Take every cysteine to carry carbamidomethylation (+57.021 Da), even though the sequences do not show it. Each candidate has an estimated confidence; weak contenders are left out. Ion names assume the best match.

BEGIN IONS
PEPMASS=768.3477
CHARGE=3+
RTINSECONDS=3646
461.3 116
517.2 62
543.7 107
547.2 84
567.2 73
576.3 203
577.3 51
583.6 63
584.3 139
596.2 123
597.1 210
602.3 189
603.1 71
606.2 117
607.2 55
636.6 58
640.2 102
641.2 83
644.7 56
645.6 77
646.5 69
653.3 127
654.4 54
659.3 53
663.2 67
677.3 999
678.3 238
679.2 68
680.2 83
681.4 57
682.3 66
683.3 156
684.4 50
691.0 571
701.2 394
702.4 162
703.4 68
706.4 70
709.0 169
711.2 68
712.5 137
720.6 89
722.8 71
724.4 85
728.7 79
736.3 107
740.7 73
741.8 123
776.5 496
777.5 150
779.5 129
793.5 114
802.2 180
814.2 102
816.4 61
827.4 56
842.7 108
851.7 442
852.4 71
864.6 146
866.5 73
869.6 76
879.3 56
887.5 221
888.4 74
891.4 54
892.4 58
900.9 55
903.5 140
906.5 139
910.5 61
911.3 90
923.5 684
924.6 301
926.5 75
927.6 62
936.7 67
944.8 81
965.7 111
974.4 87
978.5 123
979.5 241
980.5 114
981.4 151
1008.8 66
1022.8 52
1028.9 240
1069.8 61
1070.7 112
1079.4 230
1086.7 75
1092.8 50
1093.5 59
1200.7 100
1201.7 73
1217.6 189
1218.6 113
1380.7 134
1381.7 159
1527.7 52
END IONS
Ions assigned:
y6: 677.3
y8: 923.5
b13++: 691.0
y7: 776.5
y15++: 851.7
b7: 701.2
y8 isotope: 924.6
b19++: 1028.9
y6 isotope: 678.3
b20++: 1079.4
b9: 887.5
y5: 576.3
b12: 1217.6
b6: 602.3
y14++: 802.2
y12++: 709.0
b7-H2O: 683.3
y7 isotope: 777.5
b16++: 864.6
b6-H2O: 584.3
y8-NH3: 906.5
b13: 1380.7
y4: 461.3
b12 isotope: 1218.6
b15++: 814.2
y10: 1200.7
b10: 974.4
y17++: 944.8
y9: 1086.7
b9 isotope: 888.4
y10 isotope: 1201.7
b6 isotope: 603.1
y18++: 1008.8
b8: 816.4
y16++: 900.9
b14: 1527.7
y5 isotope: 577.3
b7-H2O isotope: 684.4
Candidates, best first:
1. DGDQSVVDASENYFVTDNVTK | 0.99
Mods: none
Molecular formula: C97H147N25O40
Error: -1.1 ppm
Matched intensity: 58%
Backbone bonds with an ion: 17 of 20
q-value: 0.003
Specificity: one end was not made by the enzyme
Residues whose order the peaks leave open: D1-D3, N18-V19

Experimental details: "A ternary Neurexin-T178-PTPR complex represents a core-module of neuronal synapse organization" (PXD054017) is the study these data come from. Species listed for the study: Mus musculus and Rattus norvegicus. The sample: material: brain membrane fraction; treatment: affinity purification with anti-NXPH3; method: Orbitrap Elite, CID top10. The protease used was trypsin. Fragmentation: CID. Fragment tolerance: 0.5 m/z.